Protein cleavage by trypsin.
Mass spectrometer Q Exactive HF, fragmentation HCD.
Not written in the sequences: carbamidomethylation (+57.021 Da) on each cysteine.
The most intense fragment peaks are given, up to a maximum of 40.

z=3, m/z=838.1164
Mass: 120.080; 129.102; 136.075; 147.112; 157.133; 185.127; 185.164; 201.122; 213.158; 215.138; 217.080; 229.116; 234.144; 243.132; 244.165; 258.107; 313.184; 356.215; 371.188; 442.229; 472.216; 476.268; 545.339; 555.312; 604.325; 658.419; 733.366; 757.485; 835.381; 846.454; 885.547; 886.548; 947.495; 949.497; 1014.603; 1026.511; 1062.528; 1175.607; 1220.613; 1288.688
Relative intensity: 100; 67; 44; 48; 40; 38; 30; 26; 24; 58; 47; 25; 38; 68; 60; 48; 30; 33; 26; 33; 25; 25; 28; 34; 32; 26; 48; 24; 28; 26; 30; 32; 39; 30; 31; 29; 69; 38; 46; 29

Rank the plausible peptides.
ALQELTQNQVVLLDTLEQEISK (0.99)

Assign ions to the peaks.
147.11 y1, 234.14 y2, 476.27 y4, 604.33 y5, 733.37 y6, 846.45 y7, 947.50 y8, 1062.53 y9, 1175.61 y10, 1288.69 y11, 185.13 b2, 313.18 b3, 442.23 b4, 555.31 b5, 1026.51 b9, 129.10 y1-18, 157.13 a2, 371.19 LQE internal

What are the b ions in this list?
b2, b3, b4, b5 and b9.

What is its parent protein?
Biogenesis of lysosome-related organelles complex 1 subunit 6 (Bloc1s6, Q9R0C0), residues 70 to 91.